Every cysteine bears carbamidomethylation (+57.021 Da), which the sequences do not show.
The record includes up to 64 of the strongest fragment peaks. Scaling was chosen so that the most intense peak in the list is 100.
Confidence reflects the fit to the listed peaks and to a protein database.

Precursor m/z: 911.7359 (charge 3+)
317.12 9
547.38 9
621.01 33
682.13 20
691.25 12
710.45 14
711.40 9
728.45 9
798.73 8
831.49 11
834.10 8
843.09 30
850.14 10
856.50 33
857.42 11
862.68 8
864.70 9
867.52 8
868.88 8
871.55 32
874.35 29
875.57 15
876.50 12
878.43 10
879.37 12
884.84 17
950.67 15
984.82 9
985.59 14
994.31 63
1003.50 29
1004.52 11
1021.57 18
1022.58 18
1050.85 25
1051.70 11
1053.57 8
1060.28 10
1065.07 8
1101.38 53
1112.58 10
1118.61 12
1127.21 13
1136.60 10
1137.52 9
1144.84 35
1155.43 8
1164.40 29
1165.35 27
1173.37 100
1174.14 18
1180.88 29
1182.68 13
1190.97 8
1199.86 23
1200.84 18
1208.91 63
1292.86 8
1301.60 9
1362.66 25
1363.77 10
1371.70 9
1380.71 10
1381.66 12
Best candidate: MGQAGSTISNSHAQ(-17.03)PFDFPDDSQNAK
Conf.: uncertain, 50%
Lower-ranked matches: MGQAGSTISN(-17.03)SHAQPFDFPDDSQNAK - outside chance, 20%; other - outside chance, 30%
Measured neutral mass: 2732.186 Da
Peaks accounted for, taking the likeliest candidate:
b3	317.12
y5	547.38
y8	874.35
y18-H2O++	985.59
y18++	994.31
y9-H2O	1003.50
y9-H2O isotope	1004.52
y9	1021.57
y19++	1050.85
y20++	1101.38
y10	1136.60
y21++	1144.84
y22++	1173.37
y23++	1208.91
y25++	1301.60
y12-H2O	1362.66
y12-H2O isotope	1363.77
y12	1380.71

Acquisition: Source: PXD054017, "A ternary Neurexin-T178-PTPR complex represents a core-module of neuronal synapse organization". Species in the dataset: Mus musculus and Rattus norvegicus. Conditions of this sample: material: brain membrane fraction; treatment: affinity purification with anti-TAFA1; method: Orbitrap Elite, CID top10. Protein digestion was performed with trypsin. Fragmentation technique: CID. Fragment tolerance: 0.5 m/z.